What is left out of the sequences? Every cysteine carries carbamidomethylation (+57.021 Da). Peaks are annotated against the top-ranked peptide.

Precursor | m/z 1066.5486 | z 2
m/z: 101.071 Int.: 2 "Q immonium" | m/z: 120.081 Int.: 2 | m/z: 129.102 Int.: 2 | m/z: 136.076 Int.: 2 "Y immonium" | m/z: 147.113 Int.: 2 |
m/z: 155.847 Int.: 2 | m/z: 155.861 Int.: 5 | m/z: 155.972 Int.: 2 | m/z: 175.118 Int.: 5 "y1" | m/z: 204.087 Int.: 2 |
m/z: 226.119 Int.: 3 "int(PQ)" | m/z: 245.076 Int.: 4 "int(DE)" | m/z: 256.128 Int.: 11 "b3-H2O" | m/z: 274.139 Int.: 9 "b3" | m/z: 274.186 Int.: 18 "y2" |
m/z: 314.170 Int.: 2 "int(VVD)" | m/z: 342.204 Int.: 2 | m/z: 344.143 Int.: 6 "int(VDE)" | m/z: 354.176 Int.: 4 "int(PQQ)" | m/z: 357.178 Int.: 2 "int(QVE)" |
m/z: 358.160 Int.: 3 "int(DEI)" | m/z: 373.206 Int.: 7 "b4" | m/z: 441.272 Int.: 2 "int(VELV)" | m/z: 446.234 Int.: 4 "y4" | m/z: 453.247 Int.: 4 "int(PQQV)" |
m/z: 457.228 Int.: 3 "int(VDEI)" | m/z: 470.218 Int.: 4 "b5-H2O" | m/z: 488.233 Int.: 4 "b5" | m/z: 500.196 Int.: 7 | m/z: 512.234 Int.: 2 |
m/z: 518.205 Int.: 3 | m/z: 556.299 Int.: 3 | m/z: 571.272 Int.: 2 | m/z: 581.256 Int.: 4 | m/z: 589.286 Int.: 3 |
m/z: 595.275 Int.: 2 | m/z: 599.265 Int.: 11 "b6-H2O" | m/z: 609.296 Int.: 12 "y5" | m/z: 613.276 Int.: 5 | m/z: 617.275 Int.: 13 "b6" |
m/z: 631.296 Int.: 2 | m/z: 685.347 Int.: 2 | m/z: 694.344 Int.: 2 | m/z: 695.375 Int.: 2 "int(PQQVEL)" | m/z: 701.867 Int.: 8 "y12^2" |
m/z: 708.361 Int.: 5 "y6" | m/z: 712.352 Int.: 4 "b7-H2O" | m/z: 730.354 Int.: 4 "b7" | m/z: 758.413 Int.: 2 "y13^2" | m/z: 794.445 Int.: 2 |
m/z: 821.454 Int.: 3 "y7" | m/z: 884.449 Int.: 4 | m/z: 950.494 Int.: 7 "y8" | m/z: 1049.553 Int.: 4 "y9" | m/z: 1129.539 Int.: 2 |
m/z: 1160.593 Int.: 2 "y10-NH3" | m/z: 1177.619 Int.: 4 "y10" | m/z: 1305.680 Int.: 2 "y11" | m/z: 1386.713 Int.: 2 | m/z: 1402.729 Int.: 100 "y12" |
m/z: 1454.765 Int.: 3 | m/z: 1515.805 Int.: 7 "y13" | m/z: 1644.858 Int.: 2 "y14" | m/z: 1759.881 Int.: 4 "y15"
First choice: SSVVDEIPQQVELVYGDVR
How sure: 0.99
Runners-up: -
Mods: none | Calculated mass: 2131.0797 Da | Precursor mass error: +1.4 ppm | Intensity explained: 81% | Precursor neutral mass: 2131.083 Da | Residues the ladder does not order: S1-V3, G16-D17

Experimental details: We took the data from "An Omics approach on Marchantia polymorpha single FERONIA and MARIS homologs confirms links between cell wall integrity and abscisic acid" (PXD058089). Sampled organism(s): Marchantia polymorpha. Experimental condition: run type: fraction series; material: thallus with rhizoids; pooled conditions: Tak-1, Tak-2, Mpfer-1, Mpmri-1; extract: strong cation exchange fractionation; fraction: SCX fraction 5. Proteins were cut into peptides with trypsin. The peptide ions were fragmented by HCD; the mass spectrometer was Q Exactive Plus.